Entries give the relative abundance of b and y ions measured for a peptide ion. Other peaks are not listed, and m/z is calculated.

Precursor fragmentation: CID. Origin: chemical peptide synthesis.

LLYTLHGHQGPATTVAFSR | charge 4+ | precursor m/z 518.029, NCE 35
(175.119, 2) = y1
(205.113, 2) = y3²⁺
(227.175, 5) = b2
(240.632, 15) = y4²⁺
(262.151, 11) = y2
(290.166, 12) = y5²⁺
(312.508, 1) = b8³⁺
(340.690, 5) = y6²⁺
(355.194, 1) = b9³⁺
(371.218, 1) = b6²⁺
(374.201, 1) = b10³⁺
(390.239, 1) = b3
(391.214, 2) = y7²⁺
(406.552, 1) = b11³⁺
(409.219, 68) = y3
(424.555, 1) = y12³⁺
(430.231, 1) = b12³⁺
(443.562, 3) = y13³⁺
(463.914, 4) = b13³⁺
(468.259, 2) = b8²⁺
(475.259, 2) = y9²⁺
(480.257, 100) = y4
(491.286, 19) = b4
(497.597, 6) = b14³⁺
(526.943, 1) = y15³⁺
(532.288, 1) = b9²⁺
(560.625, 2) = y16³⁺
(560.799, 2) = b10²⁺
(567.799, 2) = y11²⁺
(579.325, 13) = y5
(603.321, 7) = b17³⁺
(604.370, 1) = b5
(609.325, 11) = b11²⁺
(614.980, 13) = y17³⁺
(632.332, 5) = b18³⁺
(636.328, 1) = y12²⁺
(644.844, 2) = b12²⁺
(652.674, 1) = y18³⁺
(680.373, 3) = y6
(695.367, 14) = b13²⁺
(733.368, 1) = y14²⁺
(741.429, 1) = b6
(745.891, 80) = b14²⁺
(781.420, 1) = y7
(795.425, 65) = b15²⁺
(798.451, 1) = b7
(830.944, 11) = b16²⁺
(840.434, 1) = y16²⁺
(852.457, 1) = y8
(904.478, 1) = b17²⁺
(935.510, 1) = b8
(947.994, 1) = b18²⁺
(949.510, 1) = y9
(1063.568, 1) = b9
(1120.590, 1) = b10
(1328.671, 1) = y13
(1465.729, 1) = y14

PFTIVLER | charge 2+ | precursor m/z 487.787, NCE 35
(175.119, 5) = y1
(245.128, 29) = b2
(304.162, 8) = y2
(315.203, 1) = y5²⁺
(346.176, 17) = b3
(365.727, 1) = y6²⁺
(417.246, 18) = y3
(439.261, 1) = y7²⁺
(459.260, 11) = b4
(516.314, 39) = y4
(558.329, 7) = b5
(629.398, 25) = y5
(671.413, 5) = b6
(730.446, 100) = y6
(800.455, 3) = b7
(877.514, 10) = y7

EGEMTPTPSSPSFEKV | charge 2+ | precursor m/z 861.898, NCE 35
(246.181, 1) = y2
(316.114, 2) = b3
(375.224, 2) = y3
(447.154, 2) = b4
(489.251, 1) = y9²⁺
(522.292, 2) = y4
(548.202, 11) = b5
(588.301, 8) = y11²⁺
(609.324, 1) = y5
(638.825, 10) = y12²⁺
(704.345, 4) = y13²⁺
(706.377, 22) = y6
(746.303, 14) = b7
(768.866, 2) = y14²⁺
(793.409, 8) = y7
(797.377, 4) = y15²⁺
(803.359, 2) = b15²⁺
(843.355, 22) = b8
(880.441, 2) = y8
(930.387, 3) = b9
(977.494, 42) = y9
(1017.419, 8) = b10
(1078.542, 3) = y10
(1114.472, 1) = b11
(1175.594, 100) = y11
(1201.504, 1) = b12
(1276.642, 14) = y12
(1348.573, 3) = b13
(1407.682, 3) = y13
(1477.615, 7) = b14
(1536.725, 1) = y14
(1593.746, 1) = y15
(1605.710, 1) = b15